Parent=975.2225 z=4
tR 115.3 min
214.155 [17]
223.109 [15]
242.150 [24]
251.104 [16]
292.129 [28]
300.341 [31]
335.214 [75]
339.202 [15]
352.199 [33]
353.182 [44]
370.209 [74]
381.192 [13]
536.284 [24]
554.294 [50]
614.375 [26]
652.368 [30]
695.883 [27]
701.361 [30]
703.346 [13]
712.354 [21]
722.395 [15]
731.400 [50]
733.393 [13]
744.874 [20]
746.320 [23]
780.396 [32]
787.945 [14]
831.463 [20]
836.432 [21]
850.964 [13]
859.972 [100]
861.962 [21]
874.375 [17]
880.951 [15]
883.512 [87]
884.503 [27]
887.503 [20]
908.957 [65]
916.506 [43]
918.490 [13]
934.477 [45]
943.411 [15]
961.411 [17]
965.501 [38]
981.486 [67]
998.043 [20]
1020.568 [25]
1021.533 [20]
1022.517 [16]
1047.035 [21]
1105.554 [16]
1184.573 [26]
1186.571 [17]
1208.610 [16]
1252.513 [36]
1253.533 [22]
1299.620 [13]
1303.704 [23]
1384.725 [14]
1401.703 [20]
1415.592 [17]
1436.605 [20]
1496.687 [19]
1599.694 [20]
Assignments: a2+ = 214.155; internal SY-CO = 223.109; b2+ = 242.150; internal SY = 251.104; internal YQ = 292.129; y3+ = 335.214; internal IQP = 339.202; b3-H2O+ = 352.199; b3-NH3+ = 353.182; b3+ = 370.209; internal PPW = 381.192; b5-H2O+ = 536.284; b5+ = 554.294; y6-H3PO4+ = 614.375; y13-H3PO4++ = 652.368; y14-H3PO4++ = 695.883; y13++ = 701.361; y6+ = 712.354; y15-H3PO4++ = 731.400; y14++ = 744.874; internal PPWSYD = 746.320; y15++ = 780.396; y16-H3PO4++ = 787.945; y17-H3PO4++ = 831.463; y18-H3PO4++ = 859.972; y9-H3PO4+ = 883.512; y18++ = 908.957; y19-H3PO4++ = 916.506; b8+ = 934.477; y19++ = 965.501; y9+ = 981.486; y20-H3PO4++ = 998.043; y10-H3PO4+ = 1020.568; y20++ = 1047.035; b10+ = 1184.573; b11+ = 1299.620; y13-H3PO4+ = 1303.704; y13+ = 1401.703; b13-H2O+ = 1496.687
Peptide candidates: {"QIQPSPPWSYDQSYQYLGSIASPSVHPATPIS[Phospho]PGR[Label:13C(6)]": "high, 98%"}
Molecular formula: C167[13C]6H256N45O56P
Monoisotopic mass: 3896.8506 Da
Share of listed intensity explained: 74%
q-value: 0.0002
From protein: Runt-related transcription factor 1 (RUNX1, Q01196)
Protein positions: 245-279
Taxon: Homo sapiens
Precursor neutral mass: 3896.861 Da
Order taken from the database: Q1-I2, P4-S5, P6-W8, S9-Y10, Q12-Q15, G18-I20, P23-H26, P27-T29, P30-S32, P33-R35

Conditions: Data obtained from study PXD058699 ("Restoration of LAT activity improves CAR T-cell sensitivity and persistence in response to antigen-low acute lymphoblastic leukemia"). Origin (species): Homo sapiens. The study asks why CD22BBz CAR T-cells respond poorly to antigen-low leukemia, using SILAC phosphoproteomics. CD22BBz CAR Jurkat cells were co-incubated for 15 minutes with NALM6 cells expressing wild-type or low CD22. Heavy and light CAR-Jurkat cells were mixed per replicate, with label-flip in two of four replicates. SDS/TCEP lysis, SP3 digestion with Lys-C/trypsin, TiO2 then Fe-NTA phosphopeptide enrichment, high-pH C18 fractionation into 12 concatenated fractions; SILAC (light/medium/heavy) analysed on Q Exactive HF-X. Sample details: strain: Jurkat (CD22BBz CAR clone) co-incubated with NALM6; material: cells; time: 15 min co-incubation; extract: phosphopeptides (TiO2 and Fe-NTA enrichment); fraction: high pH fraction 11. The peptides result from digestion with trypsin. The fragmentation method was HCD, and the measurements were made on Q Exactive HF-X.